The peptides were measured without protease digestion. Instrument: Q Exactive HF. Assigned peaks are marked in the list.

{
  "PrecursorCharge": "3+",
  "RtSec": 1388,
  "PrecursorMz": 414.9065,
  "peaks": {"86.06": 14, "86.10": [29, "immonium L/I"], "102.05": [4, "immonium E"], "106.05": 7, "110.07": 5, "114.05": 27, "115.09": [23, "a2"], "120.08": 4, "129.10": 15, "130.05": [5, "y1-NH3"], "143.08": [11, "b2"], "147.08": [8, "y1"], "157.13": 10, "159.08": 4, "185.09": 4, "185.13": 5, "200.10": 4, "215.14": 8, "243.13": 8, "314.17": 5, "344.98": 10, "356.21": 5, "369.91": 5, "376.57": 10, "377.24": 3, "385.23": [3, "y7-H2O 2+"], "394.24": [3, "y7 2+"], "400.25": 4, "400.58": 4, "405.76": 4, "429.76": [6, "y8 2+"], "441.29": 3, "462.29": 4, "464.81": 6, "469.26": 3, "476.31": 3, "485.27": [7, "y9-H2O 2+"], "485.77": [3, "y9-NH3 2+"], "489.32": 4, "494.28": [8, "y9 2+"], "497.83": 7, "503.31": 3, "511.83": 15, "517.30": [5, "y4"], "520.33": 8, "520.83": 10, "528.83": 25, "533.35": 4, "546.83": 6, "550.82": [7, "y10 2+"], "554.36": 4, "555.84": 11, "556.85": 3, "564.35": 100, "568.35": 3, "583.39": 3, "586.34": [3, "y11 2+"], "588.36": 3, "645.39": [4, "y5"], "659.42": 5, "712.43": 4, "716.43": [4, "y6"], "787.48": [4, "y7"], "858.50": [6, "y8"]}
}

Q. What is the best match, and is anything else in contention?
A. AAIEAAAKKLEQ
Confidence: 99%

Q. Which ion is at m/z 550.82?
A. The ion at m/z 550.82 is y10 2+, corresponding to the last 10 residues (IEAAAKKLEQ), charge 2+.

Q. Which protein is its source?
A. Talin-1 (TLN1, Q9Y490), residues 2314 to 2325.

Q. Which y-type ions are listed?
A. y1, y4, y5, y6, y7, y8, y9, y10 and y11.